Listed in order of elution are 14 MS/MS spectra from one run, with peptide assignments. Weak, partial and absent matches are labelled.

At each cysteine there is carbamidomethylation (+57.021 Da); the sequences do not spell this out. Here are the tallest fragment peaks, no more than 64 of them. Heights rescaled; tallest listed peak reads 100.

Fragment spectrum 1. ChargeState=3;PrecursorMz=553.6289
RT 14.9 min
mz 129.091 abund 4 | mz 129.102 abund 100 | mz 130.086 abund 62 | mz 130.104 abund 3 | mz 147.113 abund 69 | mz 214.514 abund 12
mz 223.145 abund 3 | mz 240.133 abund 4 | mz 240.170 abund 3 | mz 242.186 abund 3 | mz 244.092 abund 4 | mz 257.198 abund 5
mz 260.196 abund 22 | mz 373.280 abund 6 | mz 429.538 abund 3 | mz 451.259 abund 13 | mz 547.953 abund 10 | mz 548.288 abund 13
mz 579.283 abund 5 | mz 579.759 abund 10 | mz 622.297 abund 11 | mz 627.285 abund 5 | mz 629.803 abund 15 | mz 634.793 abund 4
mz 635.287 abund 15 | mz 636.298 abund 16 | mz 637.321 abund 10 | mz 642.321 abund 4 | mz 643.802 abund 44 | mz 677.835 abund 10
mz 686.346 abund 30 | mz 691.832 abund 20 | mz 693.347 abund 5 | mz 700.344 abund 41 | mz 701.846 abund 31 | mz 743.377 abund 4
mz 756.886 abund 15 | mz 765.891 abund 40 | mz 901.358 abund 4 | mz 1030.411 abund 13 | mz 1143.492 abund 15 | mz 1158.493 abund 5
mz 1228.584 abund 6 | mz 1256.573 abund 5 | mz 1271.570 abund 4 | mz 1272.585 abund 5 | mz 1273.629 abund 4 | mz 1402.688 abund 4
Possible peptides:
* KKTITDDFHDTPLK	25%
Neutral mass: 1657.865 Da
Interpreted peaks:
b2++: 129.102
y1-NH3: 130.086
y1: 147.113
b2-NH3: 240.170
y2-H2O: 242.186
b2: 257.198
y2: 260.196
p-NH3+++: 547.953
p-NH3+++ isotope: 548.288
y11-H2O++: 642.321
b12-NH3++: 691.832
y6-NH3: 693.347
b12++: 700.344
y12++: 701.846
b13++: 756.886
y13++: 765.891
y12: 1402.688

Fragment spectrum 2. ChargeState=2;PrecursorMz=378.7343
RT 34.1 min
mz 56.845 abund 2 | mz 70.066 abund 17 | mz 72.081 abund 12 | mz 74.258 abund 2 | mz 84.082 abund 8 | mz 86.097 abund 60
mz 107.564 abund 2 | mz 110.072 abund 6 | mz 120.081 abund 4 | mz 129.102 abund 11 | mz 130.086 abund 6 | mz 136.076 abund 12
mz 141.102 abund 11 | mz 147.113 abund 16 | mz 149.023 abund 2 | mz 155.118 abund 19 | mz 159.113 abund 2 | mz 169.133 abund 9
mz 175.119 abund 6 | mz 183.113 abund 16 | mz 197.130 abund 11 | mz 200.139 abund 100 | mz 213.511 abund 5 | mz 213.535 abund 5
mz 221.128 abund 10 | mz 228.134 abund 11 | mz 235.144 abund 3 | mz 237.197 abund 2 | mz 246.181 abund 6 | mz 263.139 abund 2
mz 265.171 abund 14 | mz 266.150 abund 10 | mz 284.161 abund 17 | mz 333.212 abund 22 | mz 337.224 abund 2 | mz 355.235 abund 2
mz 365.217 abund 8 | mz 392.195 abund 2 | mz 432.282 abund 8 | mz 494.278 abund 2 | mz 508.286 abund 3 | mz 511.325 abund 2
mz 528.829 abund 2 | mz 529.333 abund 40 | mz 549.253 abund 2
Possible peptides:
* NIPVSVK	85%
PTMs: none; Precursor mass error: -0.1 ppm; Organism: Dreissena polymorpha; Neutral mass: 755.454 Da
Interpreted peaks:
Imm-P: 70.066
Imm-V: 72.081
Imm-K-NH3: 84.082
Imm-L/I: 86.097
y1-H2O: 129.102
y1-NH3: 130.086
y1: 147.113
internal PV-CO: 169.133
internal PV: 197.130
a2: 200.139
b2: 228.134
y2: 246.181
y5++: 265.171
internal PVS-H2O: 266.150
internal PVS: 284.161
y3: 333.212
y4: 432.282
y5-H2O: 511.325
y5: 529.333

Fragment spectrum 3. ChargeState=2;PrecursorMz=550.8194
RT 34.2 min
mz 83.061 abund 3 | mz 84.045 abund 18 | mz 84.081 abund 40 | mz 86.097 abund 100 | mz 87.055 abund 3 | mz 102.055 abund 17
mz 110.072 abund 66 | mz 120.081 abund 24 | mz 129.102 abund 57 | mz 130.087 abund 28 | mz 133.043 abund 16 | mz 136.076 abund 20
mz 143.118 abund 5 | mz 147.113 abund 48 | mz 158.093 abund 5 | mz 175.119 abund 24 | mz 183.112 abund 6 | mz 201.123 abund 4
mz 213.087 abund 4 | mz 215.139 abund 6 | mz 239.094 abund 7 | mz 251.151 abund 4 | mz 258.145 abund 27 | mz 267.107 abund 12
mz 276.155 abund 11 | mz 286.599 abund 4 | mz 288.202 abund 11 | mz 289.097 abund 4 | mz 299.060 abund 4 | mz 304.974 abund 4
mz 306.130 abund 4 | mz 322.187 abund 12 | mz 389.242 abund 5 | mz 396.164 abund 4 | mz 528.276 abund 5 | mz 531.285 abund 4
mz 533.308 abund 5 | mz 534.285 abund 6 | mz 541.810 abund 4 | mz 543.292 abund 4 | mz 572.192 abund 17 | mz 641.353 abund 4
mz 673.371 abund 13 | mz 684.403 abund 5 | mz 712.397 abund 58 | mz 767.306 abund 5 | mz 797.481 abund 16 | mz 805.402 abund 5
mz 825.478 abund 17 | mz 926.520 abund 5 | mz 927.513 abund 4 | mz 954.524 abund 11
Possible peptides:
* LREELAIEK	85%
PTMs: none; Precursor mass error: +0.5 ppm; Organism: Dreissena polymorpha; Neutral mass: 1099.624 Da
Interpreted peaks:
Imm-E-H2O: 84.045
Imm-K-NH3: 84.081
Imm-L/I: 86.097
Imm-E: 102.055
y1-H2O: 129.102
y1-NH3: 130.087
y1: 147.113
y2-H2O: 258.145
y2: 276.155
y3: 389.242
b4: 528.276
p-H2O++: 541.810
a6: 684.403
b6: 712.397
a7: 797.481
b7: 825.478
b8: 954.524

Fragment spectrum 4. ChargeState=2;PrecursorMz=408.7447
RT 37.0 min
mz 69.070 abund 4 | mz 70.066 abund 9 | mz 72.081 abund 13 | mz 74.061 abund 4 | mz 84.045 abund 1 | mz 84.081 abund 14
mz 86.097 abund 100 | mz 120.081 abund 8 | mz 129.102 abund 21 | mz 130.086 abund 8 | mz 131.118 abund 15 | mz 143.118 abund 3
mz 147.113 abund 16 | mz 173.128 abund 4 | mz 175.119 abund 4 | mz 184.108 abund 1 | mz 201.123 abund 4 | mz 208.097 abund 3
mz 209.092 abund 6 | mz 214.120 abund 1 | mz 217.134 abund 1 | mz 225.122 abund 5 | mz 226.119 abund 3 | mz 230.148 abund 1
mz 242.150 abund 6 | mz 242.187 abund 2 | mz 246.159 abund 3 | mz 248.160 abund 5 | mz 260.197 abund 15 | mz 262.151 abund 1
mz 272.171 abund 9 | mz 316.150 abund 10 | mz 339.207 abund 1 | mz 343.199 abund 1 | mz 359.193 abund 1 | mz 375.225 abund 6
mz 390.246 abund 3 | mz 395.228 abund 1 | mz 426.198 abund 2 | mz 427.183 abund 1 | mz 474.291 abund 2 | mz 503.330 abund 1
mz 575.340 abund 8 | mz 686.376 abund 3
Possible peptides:
* IQTVDIK	85%
PTMs: none; Precursor mass error: -0.5 ppm; Organism: Dreissena polymorpha; Neutral mass: 815.475 Da
Interpreted peaks:
Imm-V: 72.081
Imm-T: 74.061
Imm-Q-NH3: 84.045
Imm-K-NH3: 84.081
Imm-L/I: 86.097
y1-H2O: 129.102
y1-NH3: 130.086
y1: 147.113
internal TV-CO: 173.128
internal TV: 201.123
b2-NH3: 225.122
b2: 242.150
y2-H2O: 242.187
y2: 260.197
internal TVD: 316.150
b3: 343.199
y3: 375.225
y4: 474.291
y5: 575.340
y6-NH3: 686.376

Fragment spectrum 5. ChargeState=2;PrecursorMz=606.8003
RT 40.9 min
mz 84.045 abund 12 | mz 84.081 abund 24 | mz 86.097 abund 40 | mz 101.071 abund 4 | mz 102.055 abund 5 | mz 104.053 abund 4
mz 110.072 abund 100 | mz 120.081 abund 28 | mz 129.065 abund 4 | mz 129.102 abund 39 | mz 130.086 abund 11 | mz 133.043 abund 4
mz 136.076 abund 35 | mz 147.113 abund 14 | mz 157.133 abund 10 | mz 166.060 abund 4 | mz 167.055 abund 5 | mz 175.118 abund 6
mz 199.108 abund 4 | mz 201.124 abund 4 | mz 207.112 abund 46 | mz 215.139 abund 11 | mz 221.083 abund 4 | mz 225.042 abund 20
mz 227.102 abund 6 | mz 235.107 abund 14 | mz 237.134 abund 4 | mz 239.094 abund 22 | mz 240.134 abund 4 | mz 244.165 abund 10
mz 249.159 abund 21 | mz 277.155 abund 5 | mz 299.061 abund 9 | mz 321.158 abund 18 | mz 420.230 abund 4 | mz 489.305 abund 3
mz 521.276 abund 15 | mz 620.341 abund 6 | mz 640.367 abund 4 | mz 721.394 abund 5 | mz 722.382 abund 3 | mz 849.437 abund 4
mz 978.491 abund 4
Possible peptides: none found
Neutral mass: 1211.586 Da

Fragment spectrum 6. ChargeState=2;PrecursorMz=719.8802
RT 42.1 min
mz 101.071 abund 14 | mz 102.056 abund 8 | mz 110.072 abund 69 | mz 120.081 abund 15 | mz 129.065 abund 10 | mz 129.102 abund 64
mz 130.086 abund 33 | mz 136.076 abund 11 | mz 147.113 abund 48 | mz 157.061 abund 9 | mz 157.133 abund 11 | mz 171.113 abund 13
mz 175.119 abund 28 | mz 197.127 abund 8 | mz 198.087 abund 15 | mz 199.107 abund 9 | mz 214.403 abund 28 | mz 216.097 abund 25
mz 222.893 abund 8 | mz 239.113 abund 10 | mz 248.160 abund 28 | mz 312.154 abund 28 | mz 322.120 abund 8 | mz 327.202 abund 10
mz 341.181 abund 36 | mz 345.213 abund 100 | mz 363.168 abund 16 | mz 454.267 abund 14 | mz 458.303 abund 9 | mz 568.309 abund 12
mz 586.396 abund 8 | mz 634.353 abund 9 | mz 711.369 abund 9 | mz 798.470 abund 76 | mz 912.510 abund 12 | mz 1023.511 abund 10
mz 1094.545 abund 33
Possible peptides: no reliable match
Neutral mass: 1437.746 Da

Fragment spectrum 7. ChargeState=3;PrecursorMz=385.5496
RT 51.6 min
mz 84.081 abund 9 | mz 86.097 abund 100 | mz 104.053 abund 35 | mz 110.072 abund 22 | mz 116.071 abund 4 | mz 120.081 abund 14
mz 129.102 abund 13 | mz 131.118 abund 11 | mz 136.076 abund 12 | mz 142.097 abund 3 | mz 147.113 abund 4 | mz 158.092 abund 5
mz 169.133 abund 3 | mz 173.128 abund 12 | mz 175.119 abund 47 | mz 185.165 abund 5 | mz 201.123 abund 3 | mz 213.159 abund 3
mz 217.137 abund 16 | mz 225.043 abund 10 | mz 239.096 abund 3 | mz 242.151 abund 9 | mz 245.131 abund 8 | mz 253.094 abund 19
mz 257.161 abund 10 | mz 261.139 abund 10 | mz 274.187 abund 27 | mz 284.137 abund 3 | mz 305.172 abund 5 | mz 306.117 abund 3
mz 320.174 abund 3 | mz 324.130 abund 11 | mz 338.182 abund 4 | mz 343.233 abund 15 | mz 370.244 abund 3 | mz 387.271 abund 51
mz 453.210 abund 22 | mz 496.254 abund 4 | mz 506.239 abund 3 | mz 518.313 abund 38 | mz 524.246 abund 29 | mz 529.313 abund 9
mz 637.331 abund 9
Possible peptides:
* KHLEEMLVR	75%
Neutral mass: 1153.627 Da
Interpreted peaks:
Imm-K-NH3: 84.081
Imm-L/I: 86.097
Imm-M: 104.053
Imm-H: 110.072
y1-NH3: 158.092
y1: 175.119
internal LV-CO: 185.165
internal LV: 213.159
internal ML-CO: 217.137
internal ML: 245.131
y2-NH3: 257.161
y2: 274.187
y3-NH3: 370.244
y3: 387.271
y4: 518.313
b5: 637.331

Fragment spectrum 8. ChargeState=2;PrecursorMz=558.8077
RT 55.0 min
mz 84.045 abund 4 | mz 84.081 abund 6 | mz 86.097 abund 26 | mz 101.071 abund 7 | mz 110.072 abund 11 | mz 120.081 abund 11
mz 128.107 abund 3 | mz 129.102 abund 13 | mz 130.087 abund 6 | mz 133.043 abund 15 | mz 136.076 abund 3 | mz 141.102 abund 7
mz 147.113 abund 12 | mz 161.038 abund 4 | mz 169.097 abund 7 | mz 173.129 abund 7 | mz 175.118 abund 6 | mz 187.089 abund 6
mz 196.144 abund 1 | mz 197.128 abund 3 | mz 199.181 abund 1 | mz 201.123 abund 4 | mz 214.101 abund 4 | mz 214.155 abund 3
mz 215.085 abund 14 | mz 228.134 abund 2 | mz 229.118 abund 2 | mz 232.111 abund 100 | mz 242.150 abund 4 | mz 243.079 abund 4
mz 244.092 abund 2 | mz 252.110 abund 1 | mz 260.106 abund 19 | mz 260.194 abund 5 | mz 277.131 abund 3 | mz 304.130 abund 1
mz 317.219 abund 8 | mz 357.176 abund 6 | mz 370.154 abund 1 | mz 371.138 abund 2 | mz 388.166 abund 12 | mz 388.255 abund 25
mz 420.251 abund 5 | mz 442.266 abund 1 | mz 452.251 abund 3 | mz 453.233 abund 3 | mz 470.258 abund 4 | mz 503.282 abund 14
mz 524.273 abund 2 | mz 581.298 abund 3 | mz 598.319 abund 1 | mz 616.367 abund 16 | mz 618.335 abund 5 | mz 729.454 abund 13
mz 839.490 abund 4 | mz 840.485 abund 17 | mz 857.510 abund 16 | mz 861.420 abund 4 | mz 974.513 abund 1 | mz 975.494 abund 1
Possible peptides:
* QMQLNILEK	70%
Neutral mass: 1115.601 Da
Interpreted peaks:
Imm-E-H2O: 84.045
Imm-K-NH3: 84.081
Imm-L/I: 86.097
a1: 101.071
y1-H2O: 129.102
y1-NH3: 130.087
y1: 147.113
internal QL-CO: 214.155
internal LN: 228.134
a2: 232.111
internal QL: 242.150
b2-NH3: 243.079
b2: 260.106
b3-H2O: 370.154
b3-NH3: 371.138
b3: 388.166
y7-H2O++: 420.251
internal NILE: 470.258
y5: 616.367
y6: 729.454
y7-NH3: 840.485
y7: 857.510

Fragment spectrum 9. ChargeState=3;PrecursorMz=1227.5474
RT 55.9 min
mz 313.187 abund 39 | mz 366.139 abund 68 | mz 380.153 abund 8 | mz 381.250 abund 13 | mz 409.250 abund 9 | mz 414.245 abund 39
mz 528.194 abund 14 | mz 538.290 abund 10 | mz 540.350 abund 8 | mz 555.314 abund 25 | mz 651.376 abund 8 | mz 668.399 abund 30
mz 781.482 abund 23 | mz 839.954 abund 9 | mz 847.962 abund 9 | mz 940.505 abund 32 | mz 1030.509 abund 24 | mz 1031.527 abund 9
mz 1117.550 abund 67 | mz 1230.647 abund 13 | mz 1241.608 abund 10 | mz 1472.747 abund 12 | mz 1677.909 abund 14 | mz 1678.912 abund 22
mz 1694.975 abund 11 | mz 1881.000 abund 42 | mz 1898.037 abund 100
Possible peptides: none found
Neutral mass: 3679.620 Da

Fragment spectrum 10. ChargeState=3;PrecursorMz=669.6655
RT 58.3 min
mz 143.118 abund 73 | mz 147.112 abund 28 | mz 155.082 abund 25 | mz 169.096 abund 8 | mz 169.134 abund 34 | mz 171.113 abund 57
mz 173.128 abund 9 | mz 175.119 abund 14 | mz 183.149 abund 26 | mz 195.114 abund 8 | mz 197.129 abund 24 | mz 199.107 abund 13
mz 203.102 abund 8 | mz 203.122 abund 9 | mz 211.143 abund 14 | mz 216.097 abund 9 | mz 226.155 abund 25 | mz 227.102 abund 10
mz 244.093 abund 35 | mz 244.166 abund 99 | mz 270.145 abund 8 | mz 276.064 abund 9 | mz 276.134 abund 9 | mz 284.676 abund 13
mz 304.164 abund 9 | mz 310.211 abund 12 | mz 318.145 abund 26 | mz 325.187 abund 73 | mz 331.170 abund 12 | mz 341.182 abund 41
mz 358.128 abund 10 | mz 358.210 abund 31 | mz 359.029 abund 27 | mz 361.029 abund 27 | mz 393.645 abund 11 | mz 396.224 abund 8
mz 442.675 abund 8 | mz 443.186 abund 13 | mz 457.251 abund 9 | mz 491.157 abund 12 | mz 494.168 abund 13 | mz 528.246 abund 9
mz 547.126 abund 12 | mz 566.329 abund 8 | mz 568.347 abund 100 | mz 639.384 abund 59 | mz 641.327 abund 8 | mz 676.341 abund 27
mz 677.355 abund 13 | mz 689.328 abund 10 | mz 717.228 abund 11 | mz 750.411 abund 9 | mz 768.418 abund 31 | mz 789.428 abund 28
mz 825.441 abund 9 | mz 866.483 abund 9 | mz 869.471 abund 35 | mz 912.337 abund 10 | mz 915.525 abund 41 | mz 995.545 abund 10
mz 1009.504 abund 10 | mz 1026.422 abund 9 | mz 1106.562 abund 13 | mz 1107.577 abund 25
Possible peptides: unidentified
Neutral mass: 2005.975 Da

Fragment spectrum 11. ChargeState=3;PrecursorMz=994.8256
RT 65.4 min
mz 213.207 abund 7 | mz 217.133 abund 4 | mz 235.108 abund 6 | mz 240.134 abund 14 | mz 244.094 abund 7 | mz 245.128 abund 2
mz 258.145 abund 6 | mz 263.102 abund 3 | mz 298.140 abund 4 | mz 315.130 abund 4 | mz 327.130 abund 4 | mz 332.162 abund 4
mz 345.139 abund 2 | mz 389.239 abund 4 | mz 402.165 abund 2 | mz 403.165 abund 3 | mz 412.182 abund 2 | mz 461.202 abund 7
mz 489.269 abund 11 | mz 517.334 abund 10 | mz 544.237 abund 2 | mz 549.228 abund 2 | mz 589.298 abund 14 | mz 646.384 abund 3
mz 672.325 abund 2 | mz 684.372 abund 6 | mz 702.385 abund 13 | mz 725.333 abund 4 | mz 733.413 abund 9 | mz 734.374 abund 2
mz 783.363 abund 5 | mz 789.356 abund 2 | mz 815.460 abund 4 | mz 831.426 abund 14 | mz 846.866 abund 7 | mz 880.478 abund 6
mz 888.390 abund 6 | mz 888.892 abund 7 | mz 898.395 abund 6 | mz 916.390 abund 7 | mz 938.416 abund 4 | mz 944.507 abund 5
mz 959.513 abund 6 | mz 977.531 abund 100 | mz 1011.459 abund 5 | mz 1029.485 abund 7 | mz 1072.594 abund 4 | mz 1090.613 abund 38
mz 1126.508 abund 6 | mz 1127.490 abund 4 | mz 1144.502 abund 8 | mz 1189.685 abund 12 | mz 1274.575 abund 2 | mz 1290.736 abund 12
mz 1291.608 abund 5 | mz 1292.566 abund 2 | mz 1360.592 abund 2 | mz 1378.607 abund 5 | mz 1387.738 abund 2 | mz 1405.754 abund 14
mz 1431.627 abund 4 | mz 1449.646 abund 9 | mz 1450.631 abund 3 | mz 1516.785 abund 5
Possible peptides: no reliable match
Neutral mass: 2981.455 Da

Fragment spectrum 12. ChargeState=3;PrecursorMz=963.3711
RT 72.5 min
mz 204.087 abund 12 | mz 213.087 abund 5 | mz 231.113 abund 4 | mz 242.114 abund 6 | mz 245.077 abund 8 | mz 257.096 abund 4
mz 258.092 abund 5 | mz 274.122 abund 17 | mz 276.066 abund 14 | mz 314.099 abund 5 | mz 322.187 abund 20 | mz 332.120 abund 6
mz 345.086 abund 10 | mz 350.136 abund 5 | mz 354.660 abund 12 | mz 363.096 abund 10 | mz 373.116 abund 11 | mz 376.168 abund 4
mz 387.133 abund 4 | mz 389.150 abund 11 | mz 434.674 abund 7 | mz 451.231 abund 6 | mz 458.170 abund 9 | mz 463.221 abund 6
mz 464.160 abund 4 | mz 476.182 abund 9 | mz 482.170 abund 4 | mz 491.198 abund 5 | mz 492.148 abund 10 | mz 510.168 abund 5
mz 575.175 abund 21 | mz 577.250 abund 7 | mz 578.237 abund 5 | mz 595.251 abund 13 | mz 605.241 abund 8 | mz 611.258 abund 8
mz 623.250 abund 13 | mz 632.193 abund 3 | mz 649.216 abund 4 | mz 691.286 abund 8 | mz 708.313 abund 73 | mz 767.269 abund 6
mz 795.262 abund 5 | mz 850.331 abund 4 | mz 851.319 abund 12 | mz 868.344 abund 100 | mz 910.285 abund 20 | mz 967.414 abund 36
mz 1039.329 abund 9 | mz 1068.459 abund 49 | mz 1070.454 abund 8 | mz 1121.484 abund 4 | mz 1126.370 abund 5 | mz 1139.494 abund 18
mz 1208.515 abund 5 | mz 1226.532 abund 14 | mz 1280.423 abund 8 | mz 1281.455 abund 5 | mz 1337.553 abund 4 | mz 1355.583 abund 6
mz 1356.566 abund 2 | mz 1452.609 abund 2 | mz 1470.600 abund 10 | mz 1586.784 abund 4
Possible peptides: no confident match
Neutral mass: 2887.091 Da
Part of the spectrum fits: LCDSFPDCSDGYDESATVCPCEFR, 3+, precursor 963.04. Ions: b2 274.122, y2 322.187, b3 389.150, y3 451.231, b4 476.182, y4 611.258, b5 623.250, y5 708.313, y6 868.344, y7 967.414, y8 1068.459, y9 1139.494, y10 1226.532, y12 1470.600

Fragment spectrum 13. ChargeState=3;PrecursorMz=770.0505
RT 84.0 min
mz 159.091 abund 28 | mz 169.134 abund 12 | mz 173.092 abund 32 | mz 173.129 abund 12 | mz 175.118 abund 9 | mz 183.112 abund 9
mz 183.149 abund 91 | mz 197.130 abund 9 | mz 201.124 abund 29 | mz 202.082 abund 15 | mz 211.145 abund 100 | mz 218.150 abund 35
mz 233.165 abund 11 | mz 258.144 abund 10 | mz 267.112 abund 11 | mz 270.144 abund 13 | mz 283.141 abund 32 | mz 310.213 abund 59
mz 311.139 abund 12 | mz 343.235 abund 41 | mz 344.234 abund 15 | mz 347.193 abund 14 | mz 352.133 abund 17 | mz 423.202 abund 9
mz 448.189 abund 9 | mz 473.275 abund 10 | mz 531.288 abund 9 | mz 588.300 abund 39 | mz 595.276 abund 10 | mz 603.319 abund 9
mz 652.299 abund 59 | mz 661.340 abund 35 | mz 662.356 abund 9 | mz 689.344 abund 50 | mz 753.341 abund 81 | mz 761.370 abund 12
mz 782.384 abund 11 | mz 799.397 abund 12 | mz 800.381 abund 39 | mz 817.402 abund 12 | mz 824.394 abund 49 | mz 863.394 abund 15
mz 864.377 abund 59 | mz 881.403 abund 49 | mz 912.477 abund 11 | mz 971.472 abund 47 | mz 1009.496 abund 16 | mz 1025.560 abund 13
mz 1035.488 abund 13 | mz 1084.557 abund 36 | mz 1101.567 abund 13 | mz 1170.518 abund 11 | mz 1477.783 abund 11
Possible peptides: no peptide assigned
Neutral mass: 2307.130 Da

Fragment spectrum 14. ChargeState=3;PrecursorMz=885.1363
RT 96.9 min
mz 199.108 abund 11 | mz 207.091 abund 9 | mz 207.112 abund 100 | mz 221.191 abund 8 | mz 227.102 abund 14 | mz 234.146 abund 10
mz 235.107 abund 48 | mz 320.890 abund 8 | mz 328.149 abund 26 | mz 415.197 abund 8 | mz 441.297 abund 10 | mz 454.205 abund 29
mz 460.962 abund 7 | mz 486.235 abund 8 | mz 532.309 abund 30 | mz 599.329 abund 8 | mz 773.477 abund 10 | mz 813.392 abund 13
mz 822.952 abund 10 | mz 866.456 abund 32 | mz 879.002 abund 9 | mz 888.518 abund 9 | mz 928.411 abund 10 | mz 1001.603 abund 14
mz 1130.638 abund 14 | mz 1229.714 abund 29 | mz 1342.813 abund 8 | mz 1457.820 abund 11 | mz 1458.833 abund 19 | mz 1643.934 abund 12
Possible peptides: no reliable match
Neutral mass: 2652.387 Da

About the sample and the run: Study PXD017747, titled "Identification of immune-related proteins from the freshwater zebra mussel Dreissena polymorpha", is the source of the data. The biological source of the sample is Dreissena polymorpha. The study looks for immune proteins of the zebra mussel Dreissena polymorpha by exposing pooled hemolymph ex vivo for 4 h to the protozoan Cryptosporidium parvum or to RNA poly I:C (a virus mimic), against unexposed controls. Hemocytes and plasma were analysed separately by label-free shotgun proteomics, with five replicates per condition and compartment. Cleavage enzyme: trypsin. Instrument for these spectra: Q Exactive HF.